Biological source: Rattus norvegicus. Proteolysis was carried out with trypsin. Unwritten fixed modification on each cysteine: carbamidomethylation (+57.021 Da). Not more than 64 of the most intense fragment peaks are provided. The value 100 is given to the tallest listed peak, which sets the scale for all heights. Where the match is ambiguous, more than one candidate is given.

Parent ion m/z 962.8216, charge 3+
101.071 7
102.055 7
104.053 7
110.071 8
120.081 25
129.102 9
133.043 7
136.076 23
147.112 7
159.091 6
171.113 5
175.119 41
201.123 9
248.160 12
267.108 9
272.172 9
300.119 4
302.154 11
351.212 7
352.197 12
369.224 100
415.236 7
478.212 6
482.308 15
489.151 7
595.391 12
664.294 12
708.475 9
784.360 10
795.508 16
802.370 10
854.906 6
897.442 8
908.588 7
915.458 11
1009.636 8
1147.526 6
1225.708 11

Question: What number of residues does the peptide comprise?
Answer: The peptide has 26 residues.

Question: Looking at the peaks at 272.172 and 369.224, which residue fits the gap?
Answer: Difference 97.052, in line with proline (P) (residue mass 97.053).

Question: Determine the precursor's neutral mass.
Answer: Mass (neutral) 2885.443 Da, computed as (m/z − 1.00728) × 3.

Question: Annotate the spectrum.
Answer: y1 +R at 175.119, y2 +P at 272.172, y3 +P at 369.224, y4 +L at 482.308, y5 +L at 595.391, y6 +L at 708.475, y7 +S at 795.508, y8 +L at 908.588, y9 +T at 1009.636, y11 +SE at 1225.708, b2 +EH at 267.108, b7 at 802.370, b8 +L at 915.458, y3-H2O at 351.212, y3-NH3 at 352.197, b7-H2O at 784.360, b8-H2O at 897.442, a1 at 102.055, SL internal at 201.123, imm H at 110.071, imm F at 120.081, imm C(cam) at 133.043

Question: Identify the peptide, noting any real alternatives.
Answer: EHTFSSLLCASDAELSETLSLLLPPR
Est. probability: 99%
Not ruled out: none found

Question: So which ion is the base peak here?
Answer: At m/z 369.224 the ion is y3, which denotes the last 3 residues (PPR), charge 1+.

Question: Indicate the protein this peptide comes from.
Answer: Murinoglobulin-2 (Mug2, Q6IE52), residues 890 to 915; the same sequence is also encoded elsewhere (other genes: 1).